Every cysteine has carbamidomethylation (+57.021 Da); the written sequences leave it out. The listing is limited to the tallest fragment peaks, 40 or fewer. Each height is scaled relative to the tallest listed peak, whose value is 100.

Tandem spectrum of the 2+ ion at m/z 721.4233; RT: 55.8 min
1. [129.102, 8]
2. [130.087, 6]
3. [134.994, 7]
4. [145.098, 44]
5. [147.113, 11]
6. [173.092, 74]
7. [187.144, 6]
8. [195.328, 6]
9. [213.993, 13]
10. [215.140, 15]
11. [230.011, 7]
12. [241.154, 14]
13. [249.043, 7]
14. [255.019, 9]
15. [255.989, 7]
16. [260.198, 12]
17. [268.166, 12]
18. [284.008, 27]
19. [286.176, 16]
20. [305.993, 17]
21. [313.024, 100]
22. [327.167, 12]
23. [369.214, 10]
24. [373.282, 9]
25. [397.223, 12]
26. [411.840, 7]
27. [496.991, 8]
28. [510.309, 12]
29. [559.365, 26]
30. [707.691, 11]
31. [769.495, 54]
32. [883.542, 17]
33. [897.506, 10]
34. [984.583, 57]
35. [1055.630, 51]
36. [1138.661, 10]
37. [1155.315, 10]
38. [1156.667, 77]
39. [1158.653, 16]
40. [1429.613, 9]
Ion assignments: 147.113 y1, 260.198 y2, 373.282 y3, 559.365 y4, 769.495 y6, 883.542 y7, 984.583 y8, 1055.630 y9, 1156.667 y10, 173.092 b2, 286.176 b3, 129.102 y1-18, 130.087 y1-17, 1138.661 y10-18, 268.166 b3-18, 369.214 b4-18, 145.098 a2, 187.144 int. IT-28, 215.140 int. IT, 397.223 int. PIW, 510.309 int. PIWL
Leading candidate: TAITATNPIWLIK (confidence 99%)
Modifications: none
Chemical formula: C68H112N16O18
Explained intensity: 65%
Source protein: Solute carrier family 25 member 36 (SLC25A36, Q96CQ1)
Organism: Homo sapiens
Neutral mass: 1440.832 Da
Stretches of unproven order: T1-A2, P8-I9

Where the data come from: Source species: Homo sapiens. Frag. method: HCD.